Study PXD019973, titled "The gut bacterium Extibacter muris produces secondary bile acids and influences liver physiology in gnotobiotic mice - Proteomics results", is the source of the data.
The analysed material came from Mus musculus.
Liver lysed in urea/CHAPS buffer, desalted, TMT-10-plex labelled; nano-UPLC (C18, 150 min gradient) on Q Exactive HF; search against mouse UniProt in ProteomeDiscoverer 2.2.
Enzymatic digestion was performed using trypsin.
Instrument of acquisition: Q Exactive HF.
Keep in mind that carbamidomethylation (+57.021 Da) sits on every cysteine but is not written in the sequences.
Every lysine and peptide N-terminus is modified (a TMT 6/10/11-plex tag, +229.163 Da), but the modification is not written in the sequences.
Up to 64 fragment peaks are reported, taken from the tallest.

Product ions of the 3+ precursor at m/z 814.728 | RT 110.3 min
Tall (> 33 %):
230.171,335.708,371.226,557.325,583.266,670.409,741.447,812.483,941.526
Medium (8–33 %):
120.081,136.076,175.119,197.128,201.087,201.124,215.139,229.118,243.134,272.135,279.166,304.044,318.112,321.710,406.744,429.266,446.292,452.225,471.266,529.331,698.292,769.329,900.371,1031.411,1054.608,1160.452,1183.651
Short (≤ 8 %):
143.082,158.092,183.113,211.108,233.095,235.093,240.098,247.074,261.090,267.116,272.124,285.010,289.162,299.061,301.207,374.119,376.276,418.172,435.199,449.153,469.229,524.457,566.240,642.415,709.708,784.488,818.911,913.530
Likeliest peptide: AQQLAAELEVEMMADMYNR, probability 99%
Modifications: only the fixed ones
Calculated mass: 2441.1592 Da
Explained intensity: 76%
Backbone bonds with an ion: 18 of 18
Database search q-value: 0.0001
Protein's organism: Mus musculus
Measured neutral mass: 2441.162 Da
Order not shown by the fragments: none
Peak labels:
- y1, 175.12
- y2, 289.16
- y3, 452.23
- y4, 583.27
- y5, 698.29
- y6, 769.33
- y7, 900.37
- y8, 1031.41
- y9, 1160.45
- b1, 301.21
- b2, 429.27
- b3, 557.33
- b4, 670.41
- b5, 741.45
- b6, 812.48
- b7, 941.53
- b8, 1054.61
- b9, 1183.65
- y1-NH3, 158.09
- y2-NH3, 272.14
- y3-NH3, 435.20
- y4-NH3, 566.24
- a3, 529.33
- a4, 642.42
- a6, 784.49
- a7, 913.53
- AA internal, 143.08
- AE internal, 201.09
- EV-CO internal, 201.12
- EV-H2O internal, 211.11
- EL-CO internal, 215.14
- EV internal, 229.12
- EM-CO internal, 233.10
- EL internal, 243.13
- DM internal, 247.07
- EM internal, 261.09
- AAE internal, 272.12
- MAD internal, 318.11
- MMAD internal, 449.15
- immonium Y, 136.08
- intact tag, 230.17